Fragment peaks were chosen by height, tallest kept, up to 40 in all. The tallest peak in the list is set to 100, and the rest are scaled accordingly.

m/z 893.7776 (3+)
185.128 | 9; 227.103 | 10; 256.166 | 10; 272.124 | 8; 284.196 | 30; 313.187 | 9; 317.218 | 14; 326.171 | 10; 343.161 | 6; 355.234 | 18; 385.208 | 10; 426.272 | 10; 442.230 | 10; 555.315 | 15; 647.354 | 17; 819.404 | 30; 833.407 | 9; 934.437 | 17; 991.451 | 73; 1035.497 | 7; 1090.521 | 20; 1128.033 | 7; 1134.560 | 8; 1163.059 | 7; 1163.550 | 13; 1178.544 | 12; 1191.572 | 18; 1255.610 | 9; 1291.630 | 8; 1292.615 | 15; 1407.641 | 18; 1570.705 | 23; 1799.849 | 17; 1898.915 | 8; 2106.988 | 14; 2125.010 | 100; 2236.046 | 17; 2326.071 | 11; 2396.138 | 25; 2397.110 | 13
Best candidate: AVIAAEPEVTKYDTTVGDGDC(cam)GIGLK
Confidence: very high, 98%
Also possible: n/a
Molecular formula: C115H187N29O42S
Precursor mass error: +0.0 ppm
Explained intensity: 82%
Backbone bonds with an ion: 16 of 25
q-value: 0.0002
Protein match: Dihydroxyacetone kinase (SMACR_02626, A0A8S9A4M4)
Position in protein: 426-451
Annotation: 317.218 = y3+, 647.354 = y6+, 819.404 = y8+, 934.437 = y9+, 991.451 = y10+, 1090.521 = y11+, 1191.572 = y12+, 1292.615 = y13+, 1407.641 = y14+, 1570.705 = y15+, 1799.849 = y17+, 1898.915 = y18+, 2125.010 = y20+, 1163.059 = y22++, 2396.138 = y23+, 284.196 = b3+, 355.234 = b4+, 426.272 = b5+, 555.315 = b6+, 2106.988 = y20-H2O+, 2236.046 = y21-H2O+, 185.128 = internal IA, 227.103 = internal EP, 256.166 = internal IAA, 272.124 = internal AAE, 326.171 = internal PEV, 385.208 = internal IAAE

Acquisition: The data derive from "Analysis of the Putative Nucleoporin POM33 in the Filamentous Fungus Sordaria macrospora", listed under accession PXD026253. The sample derives from Sordaria macrospora. Recorded for this sample: material: mycelium; medium: biomalt maize medium (BMM), liquid; time: 3 days growth; extract: anti-TagRFP-T pulldown, in-gel tryptic digest. Digestion enzyme: trypsin. The peptides were measured on Q Exactive HF. Multiply charged fragments may be listed at their singly charged m/z, since the data were charge-deconvoluted.